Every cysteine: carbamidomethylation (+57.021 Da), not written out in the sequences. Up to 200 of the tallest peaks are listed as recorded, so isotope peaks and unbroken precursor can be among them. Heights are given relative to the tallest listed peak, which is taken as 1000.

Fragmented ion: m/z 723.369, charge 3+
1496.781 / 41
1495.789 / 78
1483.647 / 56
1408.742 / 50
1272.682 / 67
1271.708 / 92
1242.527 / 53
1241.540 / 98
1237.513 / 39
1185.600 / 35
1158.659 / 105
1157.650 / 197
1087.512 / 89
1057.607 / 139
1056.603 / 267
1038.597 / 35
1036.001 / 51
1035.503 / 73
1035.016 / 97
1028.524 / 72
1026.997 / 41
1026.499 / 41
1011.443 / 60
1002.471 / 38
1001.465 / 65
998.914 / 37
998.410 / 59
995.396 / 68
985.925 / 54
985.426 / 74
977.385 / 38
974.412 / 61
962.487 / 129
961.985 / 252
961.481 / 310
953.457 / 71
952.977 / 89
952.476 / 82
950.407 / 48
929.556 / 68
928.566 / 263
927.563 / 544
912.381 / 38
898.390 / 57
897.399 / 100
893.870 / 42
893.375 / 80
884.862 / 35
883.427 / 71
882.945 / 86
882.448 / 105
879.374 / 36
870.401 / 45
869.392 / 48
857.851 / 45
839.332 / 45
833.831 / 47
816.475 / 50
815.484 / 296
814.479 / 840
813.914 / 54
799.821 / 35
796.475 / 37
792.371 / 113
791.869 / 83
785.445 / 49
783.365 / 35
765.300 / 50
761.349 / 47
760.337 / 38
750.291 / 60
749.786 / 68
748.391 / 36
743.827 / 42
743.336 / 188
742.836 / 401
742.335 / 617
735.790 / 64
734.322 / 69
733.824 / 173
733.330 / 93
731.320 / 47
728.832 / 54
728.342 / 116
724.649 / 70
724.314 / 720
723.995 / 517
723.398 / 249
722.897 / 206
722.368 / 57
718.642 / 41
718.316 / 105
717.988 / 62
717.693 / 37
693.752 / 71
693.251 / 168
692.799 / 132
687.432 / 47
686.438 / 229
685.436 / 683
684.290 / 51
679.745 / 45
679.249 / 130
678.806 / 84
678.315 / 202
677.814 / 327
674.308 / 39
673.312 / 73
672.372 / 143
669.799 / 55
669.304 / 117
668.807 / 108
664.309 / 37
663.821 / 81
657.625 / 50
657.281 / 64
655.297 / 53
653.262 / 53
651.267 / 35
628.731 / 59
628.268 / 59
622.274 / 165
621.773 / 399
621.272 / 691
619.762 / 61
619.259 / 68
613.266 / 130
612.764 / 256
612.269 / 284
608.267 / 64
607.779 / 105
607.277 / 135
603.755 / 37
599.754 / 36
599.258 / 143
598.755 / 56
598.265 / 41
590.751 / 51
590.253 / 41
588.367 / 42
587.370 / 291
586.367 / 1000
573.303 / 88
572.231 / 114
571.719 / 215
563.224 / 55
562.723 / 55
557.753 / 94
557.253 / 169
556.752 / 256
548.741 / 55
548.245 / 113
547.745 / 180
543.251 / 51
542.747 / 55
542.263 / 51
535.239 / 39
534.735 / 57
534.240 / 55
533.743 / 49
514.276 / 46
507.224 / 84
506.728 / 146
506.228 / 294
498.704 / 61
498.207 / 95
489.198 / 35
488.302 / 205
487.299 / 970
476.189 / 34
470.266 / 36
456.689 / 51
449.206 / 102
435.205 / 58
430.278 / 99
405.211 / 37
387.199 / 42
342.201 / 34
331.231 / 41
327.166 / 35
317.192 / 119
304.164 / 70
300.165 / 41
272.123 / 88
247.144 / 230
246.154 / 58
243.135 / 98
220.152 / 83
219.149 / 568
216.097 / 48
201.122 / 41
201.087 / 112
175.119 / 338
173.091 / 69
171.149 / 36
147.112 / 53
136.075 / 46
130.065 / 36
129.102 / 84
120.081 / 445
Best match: VFGTHMSHNTELEVVGLAAR
Estimated confidence: 99%
PTMs: none
Monoisotopic mass: 2167.0844 Da
Order not shown by the fragments: S7-H8
Labelled peaks:
120.081: Imm-F
175.119: y1
216.097: int(NT)
219.149: a2
220.152: a2 isotope
243.135: int(EL)
246.154: y2
247.144: b2
300.165: y3-NH3
304.164: b3
317.192: y3
342.201: int(LEV)
387.199: b4-H2O
405.211: b4
430.278: y4
449.206: b8++
487.299: y5
488.302: y5 isotope
506.228: b9++
506.728: b9++ isotope
507.224: b9++ 2nd isotope
547.745: b10-H2O++
548.245: b10-H2O++ isotope
556.752: b10++
557.253: b10++ isotope
557.753: b10++ 2nd isotope
586.367: y6
587.370: y6 isotope
612.269: b11-H2O++
621.272: b11++
621.773: b11++ isotope
622.274: b11++ 2nd isotope
655.297: b6-H2O
668.807: b12-H2O++
669.304: b12-NH3++
673.312: b6
677.814: b12++
678.315: b12++ isotope
685.436: y7
686.438: y7 isotope
717.693: precursor-NH3+++
733.330: b13-H2O++
733.824: b13-NH3++
734.322: b13-NH3++ isotope
742.335: b13++
742.836: b13++ isotope
743.336: b13++ 2nd isotope
748.391: y14++
791.869: b14++
792.371: b14++ isotope
796.475: y8-H2O
813.914: y15++
814.479: y8
815.484: y8 isotope
882.448: y16++
882.945: y16++ isotope
897.399: b8
927.563: y9
928.566: y9 isotope
952.476: y18-H2O++
952.977: y18-H2O++ isotope
953.457: b18-NH3++
961.481: y18++
961.985: y18++ isotope
962.487: y18++ 2nd isotope
1011.443: b9
1026.499: y19-NH3++
1026.997: y19-NH3++ isotope
1035.016: y19++
1038.597: y10-H2O
1056.603: y10
1057.607: y10 isotope
1157.650: y11
1158.659: y11 isotope
1241.540: b11
1495.789: y14
1496.781: y14 isotope

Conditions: The sample was prepared from Dicentrarchus labrax. The study characterises the serum proteome of European sea bass by shotgun proteomics and compares serum from fish vaccinated against red-spotted grouper nervous necrosis nodavirus (RGNNV) with serum from unvaccinated fish. Experimental condition: material: blood serum. Digestion was done with trypsin. Mass spectrometer used: Orbitrap Exploris 480.